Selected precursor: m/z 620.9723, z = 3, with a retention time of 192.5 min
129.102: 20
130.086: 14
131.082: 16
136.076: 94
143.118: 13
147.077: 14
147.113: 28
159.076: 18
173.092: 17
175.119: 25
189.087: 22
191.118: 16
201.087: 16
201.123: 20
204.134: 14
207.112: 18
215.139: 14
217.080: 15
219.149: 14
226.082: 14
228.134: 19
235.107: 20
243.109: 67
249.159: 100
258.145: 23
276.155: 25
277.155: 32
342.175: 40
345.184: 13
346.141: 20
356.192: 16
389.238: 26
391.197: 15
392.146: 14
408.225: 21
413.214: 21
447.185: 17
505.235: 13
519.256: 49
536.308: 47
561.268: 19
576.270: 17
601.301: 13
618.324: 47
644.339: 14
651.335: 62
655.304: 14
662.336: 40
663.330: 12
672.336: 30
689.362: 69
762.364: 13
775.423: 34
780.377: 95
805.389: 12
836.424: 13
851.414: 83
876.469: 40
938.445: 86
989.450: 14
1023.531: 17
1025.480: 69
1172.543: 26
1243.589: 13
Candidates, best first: {"YINQVAFSSAEDFLEK": "fairly confident"}
Modifications: none; Chemical formula: C85H125N19O28; Theoretical neutral mass: 1859.8941 Da; Mass error: +0.5 ppm; Cleavages seen: 14 of 15; Measured neutral mass: 1859.895 Da; Stretches of unproven order: Y1-I2
Assignments:
- y1-H2O, 129.102
- y1-NH3, 130.086
- internal SA-CO, 131.082
- immonium Y, 136.076
- y1, 147.113
- internal SA, 159.076
- internal AE-CO, 173.092
- internal AE, 201.087
- internal FS-CO, 207.112
- internal IN, 228.134
- internal FS, 235.107
- internal NQ, 243.109
- a2, 249.159
- y2-H2O, 258.145
- y2, 276.155
- b2, 277.155
- internal NQV, 342.175
- internal INQ, 356.192
- y3, 389.238
- b3, 391.197
- internal EDF, 392.146
- internal NQVA, 413.214
- internal EDFL, 505.235
- b4, 519.256
- y4, 536.308
- b5-NH3, 601.301
- b5, 618.324
- y5, 651.335
- b6-NH3, 672.336
- b6, 689.362
- y6-H2O, 762.364
- y6, 780.377
- b7, 836.424
- y7, 851.414
- y8, 938.445
- y9, 1025.480
- y10, 1172.543
- y11, 1243.589

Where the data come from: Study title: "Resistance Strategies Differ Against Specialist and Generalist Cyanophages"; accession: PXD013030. Sample conditions: organism: Synechococcus; treatment: cyanophage infection. Digestion enzyme: trypsin. Data were collected with HCD fragmentation on Q Exactive.